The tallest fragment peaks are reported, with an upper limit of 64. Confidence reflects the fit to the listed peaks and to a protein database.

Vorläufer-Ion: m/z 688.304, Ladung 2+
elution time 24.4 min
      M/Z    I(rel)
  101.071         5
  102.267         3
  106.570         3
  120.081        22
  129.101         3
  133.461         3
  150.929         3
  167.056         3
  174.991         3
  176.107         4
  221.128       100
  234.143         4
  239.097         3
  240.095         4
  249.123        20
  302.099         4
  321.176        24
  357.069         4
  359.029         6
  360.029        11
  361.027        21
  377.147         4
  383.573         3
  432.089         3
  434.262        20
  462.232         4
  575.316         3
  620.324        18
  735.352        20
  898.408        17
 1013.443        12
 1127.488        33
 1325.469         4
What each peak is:
* 120.08 = imm. F
* 129.10 = y1-H2O
* 221.13 = a2
* 234.14 = y2
* 249.12 = b2
* 302.10 = DGE internal
* 321.18 = y3
* 377.15 = FND internal
* 434.26 = y4
* 620.32 = y6
* 735.35 = y7
* 898.41 = y8
* 1013.44 = y9
* 1127.49 = y10
Putative IDs:
1. TFNDYDGEISSK (0.99)
Mods: none
Calculated monoisotopic mass: 1374.5939 Da
Matched intensity: 76%
Observed mass: 1374.593 Da

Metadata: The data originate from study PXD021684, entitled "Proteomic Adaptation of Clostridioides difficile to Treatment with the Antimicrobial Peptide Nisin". Sample from Clostridioides difficile 630. Experimental condition: strain: 630Δerm; genotype: wild type; material: cells; medium: brain heart infusion; treatment: none (control, before nisin); time: 0 min; extract: membrane fraction; method: Q Exactive, top10 DDA. Protein cleavage by trypsin. Fragmentation = HCD.